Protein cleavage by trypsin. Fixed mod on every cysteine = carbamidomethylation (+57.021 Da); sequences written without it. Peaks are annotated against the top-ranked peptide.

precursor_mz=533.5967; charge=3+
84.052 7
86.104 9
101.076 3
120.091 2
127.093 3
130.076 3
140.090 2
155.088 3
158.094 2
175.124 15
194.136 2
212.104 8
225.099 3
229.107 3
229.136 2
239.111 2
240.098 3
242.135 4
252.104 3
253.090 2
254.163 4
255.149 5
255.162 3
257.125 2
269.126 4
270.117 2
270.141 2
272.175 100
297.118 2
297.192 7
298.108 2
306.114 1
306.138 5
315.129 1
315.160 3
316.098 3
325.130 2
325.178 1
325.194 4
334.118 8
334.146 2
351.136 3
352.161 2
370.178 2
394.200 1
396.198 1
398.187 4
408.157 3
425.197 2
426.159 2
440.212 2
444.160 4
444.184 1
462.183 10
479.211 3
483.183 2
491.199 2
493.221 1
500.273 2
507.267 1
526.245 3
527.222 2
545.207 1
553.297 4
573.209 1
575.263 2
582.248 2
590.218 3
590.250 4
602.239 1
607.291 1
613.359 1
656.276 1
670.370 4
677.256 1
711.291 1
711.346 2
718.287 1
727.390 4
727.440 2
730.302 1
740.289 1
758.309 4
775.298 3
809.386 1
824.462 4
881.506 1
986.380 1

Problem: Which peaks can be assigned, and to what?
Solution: 175.124: y1 +R, 272.175: y2 +P, 500.273: y4 +ID, 613.359: y5 +I, 670.370: y6 +G, 727.390: y7 +G, 824.462: y8 +P, 881.506: y9 +G, 334.118: b2 +M[Oxidation]W, 462.183: b3 +Q, 590.250: b4 +Q, 718.287: b5 +Q, 775.298: b6 +G, 986.380: b9 +PGG, 158.094: y1-NH3, 254.163: y2-H2O, 255.149: y2-NH3, 370.178: y3-NH3, 242.135: y4-NH3^2, 270.117: b2-CH4SO, 316.098: b2-H2O, 444.160: b3-H2O, 573.209: b4-NH3, 758.309: b6-NH3, 306.138: a2, 212.104: internal GPG, 257.125: internal QQ, 269.126: internal GPGG, 325.178: internal PGGI, 553.297: internal PGGIID

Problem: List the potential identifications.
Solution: {"M[Oxidation]WQQQGPGGIIDPR": "99%"}